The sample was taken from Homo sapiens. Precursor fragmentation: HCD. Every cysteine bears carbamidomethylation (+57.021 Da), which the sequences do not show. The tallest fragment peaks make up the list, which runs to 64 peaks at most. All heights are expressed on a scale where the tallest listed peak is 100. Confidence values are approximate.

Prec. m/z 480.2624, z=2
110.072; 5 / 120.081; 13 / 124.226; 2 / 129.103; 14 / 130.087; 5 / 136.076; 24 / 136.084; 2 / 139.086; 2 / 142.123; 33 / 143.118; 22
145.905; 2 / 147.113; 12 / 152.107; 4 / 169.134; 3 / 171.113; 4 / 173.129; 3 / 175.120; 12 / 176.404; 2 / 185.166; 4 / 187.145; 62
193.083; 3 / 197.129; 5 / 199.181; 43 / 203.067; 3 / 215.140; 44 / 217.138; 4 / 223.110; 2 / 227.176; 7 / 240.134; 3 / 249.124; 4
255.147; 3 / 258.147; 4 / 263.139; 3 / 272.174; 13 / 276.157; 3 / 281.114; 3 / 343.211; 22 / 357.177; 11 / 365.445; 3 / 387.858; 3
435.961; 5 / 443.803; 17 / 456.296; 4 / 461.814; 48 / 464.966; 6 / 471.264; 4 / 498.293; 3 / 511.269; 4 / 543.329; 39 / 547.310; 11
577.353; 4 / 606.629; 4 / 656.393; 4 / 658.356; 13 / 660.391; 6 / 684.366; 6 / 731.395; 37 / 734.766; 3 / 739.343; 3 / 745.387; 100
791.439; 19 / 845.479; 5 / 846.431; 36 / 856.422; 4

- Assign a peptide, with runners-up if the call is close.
  - ITSDSLAPR [very strong, 99%]

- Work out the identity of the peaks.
  - y1, 175.120
- a2, 187.145
- b2-H2O, 197.129
- internal SD, 203.067
- b2, 215.140
- y2-NH3, 255.147
- y2, 272.174
- y3, 343.211
- y4, 456.296
- precursor-H2O++, 471.264
- y5, 543.329
- y6, 658.356
- y7, 745.387
- y8, 846.431

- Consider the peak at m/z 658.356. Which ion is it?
  The signal at m/z 658.356 corresponds to y6, namely the last 6 residues (DSLAPR), charge 1+.

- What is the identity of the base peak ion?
  m/z 745.387 is assigned as y7, that is, the last 7 residues (SDSLAPR), charge 1+.